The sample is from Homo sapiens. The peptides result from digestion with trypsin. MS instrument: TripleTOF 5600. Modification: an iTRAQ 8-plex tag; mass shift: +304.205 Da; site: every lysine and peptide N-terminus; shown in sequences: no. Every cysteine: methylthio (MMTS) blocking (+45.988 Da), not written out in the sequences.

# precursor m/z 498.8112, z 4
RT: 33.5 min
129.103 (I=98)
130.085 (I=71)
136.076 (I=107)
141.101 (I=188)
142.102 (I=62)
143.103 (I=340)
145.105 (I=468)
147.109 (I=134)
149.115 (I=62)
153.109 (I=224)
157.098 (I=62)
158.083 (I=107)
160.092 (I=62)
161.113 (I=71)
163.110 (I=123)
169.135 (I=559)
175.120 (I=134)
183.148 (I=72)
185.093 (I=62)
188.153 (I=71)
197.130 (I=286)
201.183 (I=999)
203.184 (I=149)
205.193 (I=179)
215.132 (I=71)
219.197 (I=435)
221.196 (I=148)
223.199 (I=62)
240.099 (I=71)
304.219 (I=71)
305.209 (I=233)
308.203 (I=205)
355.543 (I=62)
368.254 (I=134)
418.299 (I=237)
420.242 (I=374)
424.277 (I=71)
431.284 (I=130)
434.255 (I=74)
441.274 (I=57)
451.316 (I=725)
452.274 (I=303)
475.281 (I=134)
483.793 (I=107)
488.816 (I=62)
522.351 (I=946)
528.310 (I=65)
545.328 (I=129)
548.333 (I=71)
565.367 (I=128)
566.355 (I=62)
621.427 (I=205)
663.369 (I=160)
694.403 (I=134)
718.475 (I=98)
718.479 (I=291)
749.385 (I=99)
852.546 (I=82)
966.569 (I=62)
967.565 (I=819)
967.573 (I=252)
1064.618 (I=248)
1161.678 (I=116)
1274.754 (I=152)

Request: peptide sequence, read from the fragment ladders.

The precursor m/z of 498.8112 at charge 4+ translates to a neutral mass of 1991.216 Da.

Series: y; read from: C-terminus; start: water plus a proton (19.018):
y1 451.316: +432.298 = K(+304.21)
y2 522.351: +71.035 = A
y3 621.427: +99.076 = V
y4 718.475: +97.048 = P
Intact peptide (MH+) less the final y ion: 1273.75 = a stretch of undetermined residues

Start at 1.007 (a proton) and follow the b series from the N-terminus:
b1 420.242: +419.235 = D with the terminal +304.21
b2 852.546: +432.304 = K(+304.21)
b3 967.565: +115.019 = D
b4 1064.618: +97.053 = P
b5 1161.678: +97.060 = P
b6 1274.754: +113.076 = L/I

So the match is DKDPPIPVAK, and its mass works out to 1991.218 Da. These steps cannot tell L from I.

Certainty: 99%
What each peak is:
mz,ion
420.242,b1
451.316,y1
475.281,b3-18^2
522.351,y2
621.427,y3
718.475,y4
852.546,b2
967.565,b3
1064.618,b4
1161.678,b5
1274.754,b6